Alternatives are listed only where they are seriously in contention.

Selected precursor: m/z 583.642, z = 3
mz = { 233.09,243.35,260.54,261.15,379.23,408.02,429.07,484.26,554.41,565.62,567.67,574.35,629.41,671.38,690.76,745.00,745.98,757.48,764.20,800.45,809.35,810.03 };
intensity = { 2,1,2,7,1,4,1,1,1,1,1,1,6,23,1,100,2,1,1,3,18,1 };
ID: MEFWGLEVKPGQTVK
Confidence: 99%
Modifications: none; Chemical formula: C81H125N19O22S; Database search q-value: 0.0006; Order taken from the database: W4-V8, P10-K15
Assigned peaks:
745.00	y13^2+
671.38	y12^2+
809.35	y14^2+
261.15	b2
629.41	y6
408.02	b3
800.45	y14-H2O^2+
757.48	y7

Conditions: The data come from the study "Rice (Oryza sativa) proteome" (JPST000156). The sample was prepared from Oryza sativa. The enzyme used for digestion was trypsin. MS used: LTQ Orbitrap. Fragments were measured at unit resolution, so match them within 0.5 m/z.